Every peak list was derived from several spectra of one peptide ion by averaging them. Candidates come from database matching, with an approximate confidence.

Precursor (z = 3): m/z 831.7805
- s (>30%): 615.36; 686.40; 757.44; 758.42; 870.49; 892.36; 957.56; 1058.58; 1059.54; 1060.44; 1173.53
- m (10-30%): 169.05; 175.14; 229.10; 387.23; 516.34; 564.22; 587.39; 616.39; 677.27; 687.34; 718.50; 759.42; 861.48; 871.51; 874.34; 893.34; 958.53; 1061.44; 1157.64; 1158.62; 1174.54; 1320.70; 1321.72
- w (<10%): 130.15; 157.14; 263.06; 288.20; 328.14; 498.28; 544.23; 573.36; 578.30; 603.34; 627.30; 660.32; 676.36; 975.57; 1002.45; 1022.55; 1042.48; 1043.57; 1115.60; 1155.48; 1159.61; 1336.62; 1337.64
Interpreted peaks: 175.14 -> y1+ +R | 288.20 -> y2+ +L | 387.23 -> y3+ +V | 516.34 -> y4+ +E | 615.36 -> y5+ +V | 686.40 -> y6+ +A | 757.44 -> y7+ +A | 870.49 -> y8+ +L | 957.56 -> y9+ +S | 1058.58 -> y10+ +T | 1157.64 -> y11+ +V | 1320.70 -> y12+ +Y | 229.10 -> b2+ +LD | 564.22 -> b5+ +STM[Oxidation] | 677.27 -> b6+ +I | 892.36 -> b8+ +SQ | 1060.44 -> b10+ +PA | 1173.53 -> b11+ +I | 587.39 -> b11++ | 1336.62 -> b12+ +Y | 718.50 -> b13++ +V | 157.14 -> y1-H2O+ | 498.28 -> y4-H2O+ | 874.34 -> b8-H2O+ | 1042.48 -> b10-H2O+ | 1155.48 -> b11-H2O+ | 578.30 -> b11-H2O++ | 616.39 -> y5+ isotope | 687.34 -> y6+ isotope | 758.42 -> y7+ isotope | 871.51 -> y8+ isotope | 893.34 -> b8+ isotope | 958.53 -> y9+ isotope | 1043.57 -> b10-H2O+ isotope | 1059.54 -> y10+ isotope | 1061.44 -> b10+ isotope | 1158.62 -> y11+ isotope | 1174.54 -> b11+ isotope | 1321.72 -> y12+ isotope | 1337.64 -> b12+ isotope
Best hit: LDSTM[Oxidation]ISQPAIYVTSLAAVEVLR (0.99)
Modifications: oxidation on M5
Elemental formula: C110H185N27O36S
Calculated monoisotopic mass: 2492.3196 Da
Explained intensity: 86%
Backbone bonds with an ion: 17 of 22
Order taken from the database: L1-D2, S3-M5, S7-Q8, P9-A10

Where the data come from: organism=Zea mays. Ion dissociation was performed by HCD. Expect fragment mass errors of up to 0.5 m/z.